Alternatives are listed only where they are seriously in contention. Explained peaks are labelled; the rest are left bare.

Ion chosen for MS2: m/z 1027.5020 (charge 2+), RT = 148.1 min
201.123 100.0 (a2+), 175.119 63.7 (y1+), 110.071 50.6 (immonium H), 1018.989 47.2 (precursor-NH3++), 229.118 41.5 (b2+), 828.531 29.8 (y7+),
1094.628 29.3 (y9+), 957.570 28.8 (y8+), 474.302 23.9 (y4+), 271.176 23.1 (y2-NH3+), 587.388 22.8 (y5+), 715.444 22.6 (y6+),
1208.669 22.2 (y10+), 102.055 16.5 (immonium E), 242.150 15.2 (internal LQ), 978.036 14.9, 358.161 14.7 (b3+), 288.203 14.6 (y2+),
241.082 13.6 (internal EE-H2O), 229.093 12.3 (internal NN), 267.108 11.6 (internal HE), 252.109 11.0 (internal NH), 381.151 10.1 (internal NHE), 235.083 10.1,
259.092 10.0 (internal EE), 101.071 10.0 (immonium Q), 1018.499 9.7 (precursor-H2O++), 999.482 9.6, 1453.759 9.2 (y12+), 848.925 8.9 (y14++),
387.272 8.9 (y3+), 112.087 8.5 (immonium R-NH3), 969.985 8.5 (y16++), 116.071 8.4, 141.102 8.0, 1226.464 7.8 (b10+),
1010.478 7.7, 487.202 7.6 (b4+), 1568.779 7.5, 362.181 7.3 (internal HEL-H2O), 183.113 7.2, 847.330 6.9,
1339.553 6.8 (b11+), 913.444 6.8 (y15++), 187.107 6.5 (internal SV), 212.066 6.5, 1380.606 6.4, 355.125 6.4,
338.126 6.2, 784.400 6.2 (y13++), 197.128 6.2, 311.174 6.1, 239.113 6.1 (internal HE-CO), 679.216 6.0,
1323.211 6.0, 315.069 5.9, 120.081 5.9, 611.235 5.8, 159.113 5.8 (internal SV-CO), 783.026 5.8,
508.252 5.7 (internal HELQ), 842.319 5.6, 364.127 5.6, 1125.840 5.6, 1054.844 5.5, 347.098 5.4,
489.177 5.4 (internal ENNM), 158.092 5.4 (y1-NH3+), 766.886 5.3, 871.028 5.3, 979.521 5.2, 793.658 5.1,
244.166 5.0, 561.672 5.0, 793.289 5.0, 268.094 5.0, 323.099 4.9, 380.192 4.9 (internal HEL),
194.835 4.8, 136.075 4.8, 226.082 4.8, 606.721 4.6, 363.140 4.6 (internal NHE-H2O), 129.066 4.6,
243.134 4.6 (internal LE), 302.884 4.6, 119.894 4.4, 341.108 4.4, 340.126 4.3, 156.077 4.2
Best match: DLEENNMNHELQISVLR
Match confidence: confident, 99%
Modifications: none
Calculated mass: 2052.9899 Da
Error: -0.2 ppm
Explained intensity: 74%
Species: Brugia malayi
Measured neutral mass: 2052.989 Da
Order not shown by the fragments: N6-M7

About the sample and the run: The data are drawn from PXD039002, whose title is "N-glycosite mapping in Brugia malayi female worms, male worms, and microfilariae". The sample is from Brugia malayi. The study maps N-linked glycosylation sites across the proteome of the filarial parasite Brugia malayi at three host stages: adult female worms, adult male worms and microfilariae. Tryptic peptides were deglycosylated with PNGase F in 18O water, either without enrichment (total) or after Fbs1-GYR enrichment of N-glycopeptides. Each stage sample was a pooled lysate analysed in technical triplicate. The sample: material: whole worms; time: adult male; treatment: PNGase F deglycosylation in 18O water; extract: total tryptic peptides (no enrichment). Proteolysis: trypsin. Spectrometer: Q Exactive.